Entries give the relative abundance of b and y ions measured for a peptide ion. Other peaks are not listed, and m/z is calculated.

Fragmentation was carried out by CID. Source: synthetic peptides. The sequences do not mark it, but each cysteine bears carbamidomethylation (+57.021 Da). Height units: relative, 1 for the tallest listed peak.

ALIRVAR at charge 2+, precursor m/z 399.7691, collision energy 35
175.119; 0.65 y1+ / 185.128; 0.40 b2+ / 227.660; 0.04 b4++ / 246.156; 0.15 y2+ / 251.166; 0.06 y4++ / 277.195; 0.03 b5++ / 298.213; 0.09 b3+ / 307.708; 0.16 y5++
312.713; 0.01 b6++ / 345.224; 0.50 y3+ / 364.250; 0.14 y6++ / 454.314; 0.21 b4+ / 501.326; 0.06 y4+ / 553.382; 0.16 b5+ / 614.410; 0.08 y5+ / 624.419; 1.00 b6+

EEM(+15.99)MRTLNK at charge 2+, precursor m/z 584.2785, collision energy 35
238.147; 0.01 y4++ / 259.092; 0.08 b2+ / 261.156; 0.42 y2+ / 316.198; 0.01 y5++ / 374.240; 0.13 y3+ / 406.128; 0.10 b3+ / 455.236; 1.00 y7++ / 475.287; 0.27 y4+
511.226; 0.19 b8++ / 519.757; 0.82 y8++ / 537.168; 0.04 b4+ / 631.389; 0.21 y5+ / 693.269; 0.22 b5+ / 762.429; 0.28 y6+ / 794.317; 0.13 b6+ / 907.401; 0.70 b7+
909.464; 0.26 y7+ / 1021.444; 0.87 b8+ / 1038.507; 0.03 y8+

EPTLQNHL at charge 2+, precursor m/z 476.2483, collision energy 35
227.103; 0.01 b2+ / 256.135; 0.01 y4++ / 269.161; 0.06 y2+ / 328.150; 0.01 b3+ / 363.201; 0.29 y6++ / 383.204; 0.58 y3+ / 410.701; 0.01 b7++ / 411.727; 0.01 y7++
441.234; 0.01 b4+ / 511.262; 1.00 y4+ / 569.293; 0.01 b5+ / 624.346; 0.17 y5+ / 725.394; 0.08 y6+ / 820.395; 0.01 b7+ / 822.447; 0.01 y7+